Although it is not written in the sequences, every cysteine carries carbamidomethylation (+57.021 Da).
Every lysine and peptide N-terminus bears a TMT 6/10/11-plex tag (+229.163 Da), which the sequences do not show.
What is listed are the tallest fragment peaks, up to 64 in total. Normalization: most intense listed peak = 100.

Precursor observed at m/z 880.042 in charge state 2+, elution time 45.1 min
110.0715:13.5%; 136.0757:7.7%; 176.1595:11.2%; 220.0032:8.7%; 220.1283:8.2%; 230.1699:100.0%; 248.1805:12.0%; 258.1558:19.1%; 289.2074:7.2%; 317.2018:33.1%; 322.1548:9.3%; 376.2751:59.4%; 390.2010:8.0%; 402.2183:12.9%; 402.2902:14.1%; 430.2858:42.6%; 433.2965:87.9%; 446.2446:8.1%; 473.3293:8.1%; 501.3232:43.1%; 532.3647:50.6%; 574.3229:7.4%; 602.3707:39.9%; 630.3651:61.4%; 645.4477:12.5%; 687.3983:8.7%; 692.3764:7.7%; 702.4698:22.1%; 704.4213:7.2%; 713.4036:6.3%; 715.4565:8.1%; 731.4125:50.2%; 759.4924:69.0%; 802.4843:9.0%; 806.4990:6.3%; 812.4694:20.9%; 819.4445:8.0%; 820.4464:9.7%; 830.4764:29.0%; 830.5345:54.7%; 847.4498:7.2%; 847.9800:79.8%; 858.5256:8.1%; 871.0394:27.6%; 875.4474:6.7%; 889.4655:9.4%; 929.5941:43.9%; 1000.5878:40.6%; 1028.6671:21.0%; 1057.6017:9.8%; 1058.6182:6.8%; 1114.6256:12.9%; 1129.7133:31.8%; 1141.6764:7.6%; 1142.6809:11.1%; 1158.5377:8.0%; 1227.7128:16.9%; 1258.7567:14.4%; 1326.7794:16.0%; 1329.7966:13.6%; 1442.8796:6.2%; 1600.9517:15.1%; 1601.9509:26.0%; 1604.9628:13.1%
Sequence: SLAETVVAGGIVGK - almost certain, 99%
PTMs: only the fixed ones
Intensity explained: 74%
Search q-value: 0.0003
Protein: succinate dehydrogenase (DQK91_19490, A0A6P1ZEP4)
Location: 410-423
Residues whose order the peaks leave open: none
Assigned peaks: 230.1699 [cleaved tag], 289.2074 [a1], 317.2018 [b1], 376.2751 [y1], 402.2902 [a2], 430.2858 [b2], 433.2965 [y2], 473.3293 [a3], 501.3232 [b3], 532.3647 [y3], 602.3707 [a4], 630.3651 [b4], 645.4477 [y4], 702.4698 [y5], 713.4036 [b5-H2O], 731.4125 [b5], 759.4924 [y6], 802.4843 [a6], 812.4694 [b6-H2O], 830.4764 [b6], 830.5345 [y7], 871.0394 [precursor-H2O++], 929.5941 [y8], 1000.5878 [b8], 1028.6671 [y9], 1057.6017 [b9], 1114.6256 [b10], 1129.7133 [y10], 1227.7128 [b11], 1258.7567 [y11], 1326.7794 [b12], 1329.7966 [y12], 1442.8796 [y13]

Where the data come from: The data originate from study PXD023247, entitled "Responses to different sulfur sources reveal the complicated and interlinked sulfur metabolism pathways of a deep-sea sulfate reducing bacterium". The biological material was derived from Oceanidesulfovibrio marinus. Cells lysed by sonication in 8 M urea; reduced, alkylated, trypsin digested; TMT labelled, pooled; high-pH reverse-phase fractionation; nanoLC-MS/MS on Q Exactive Plus, NSI positive mode, data-dependent acquisition. Recorded for this sample: run type: fraction series; strain: CS1; material: cells. Proteolysis: trypsin. How were the spectra acquired? On Q Exactive Plus, using HCD.